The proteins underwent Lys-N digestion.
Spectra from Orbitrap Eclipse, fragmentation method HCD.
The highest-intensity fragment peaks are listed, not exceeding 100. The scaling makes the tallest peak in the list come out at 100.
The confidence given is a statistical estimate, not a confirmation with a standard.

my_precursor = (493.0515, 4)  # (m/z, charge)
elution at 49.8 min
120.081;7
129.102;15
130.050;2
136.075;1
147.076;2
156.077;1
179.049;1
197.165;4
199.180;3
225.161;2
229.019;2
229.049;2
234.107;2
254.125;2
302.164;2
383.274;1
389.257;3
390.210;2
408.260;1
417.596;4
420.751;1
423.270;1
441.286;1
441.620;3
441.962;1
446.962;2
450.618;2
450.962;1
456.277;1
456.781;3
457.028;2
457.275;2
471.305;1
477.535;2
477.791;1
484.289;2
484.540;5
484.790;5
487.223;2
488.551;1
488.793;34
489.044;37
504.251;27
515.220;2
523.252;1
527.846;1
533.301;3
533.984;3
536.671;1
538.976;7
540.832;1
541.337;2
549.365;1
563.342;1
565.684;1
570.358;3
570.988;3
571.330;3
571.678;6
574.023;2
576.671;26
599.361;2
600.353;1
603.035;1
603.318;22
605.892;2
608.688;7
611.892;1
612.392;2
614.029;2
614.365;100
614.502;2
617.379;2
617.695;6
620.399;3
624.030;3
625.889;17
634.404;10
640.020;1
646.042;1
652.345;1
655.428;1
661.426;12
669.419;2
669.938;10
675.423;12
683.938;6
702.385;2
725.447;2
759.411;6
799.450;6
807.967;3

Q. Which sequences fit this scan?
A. KLLPLRRGYIGVVNRSQ (confident, 99%)

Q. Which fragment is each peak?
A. {"y1": 147.076, "y2": 234.107, "y3": 390.210, "y4": 504.251, "y5": 603.318, "y5++": 302.164, "y6": 702.385, "y7": 759.411, "y14++": 807.967, "y14+++": 538.976, "y15+++": 576.671, "y16+++": 614.365, "b10++": 605.892, "b11++": 634.404, "b11+++": 423.270, "b12++": 683.938, "y1-NH3": 130.050, "y4-NH3": 487.223, "y14-NH3++": 799.450, "b2-NH3": 225.161, "b9-NH3++": 540.832, "b11-NH3++": 625.889, "b12-NH3++": 675.423, "p-H2O++++": 488.551, "p-NH3++++": 488.793, "imm. Y": 136.075, "p-NH3++++ 13C": 489.044}

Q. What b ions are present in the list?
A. b10, b11 and b12.

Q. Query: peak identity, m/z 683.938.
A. Peak at m/z 683.938, assigned b12++: the first 12 residues (KLLPLRRGYIGV), charge 2+.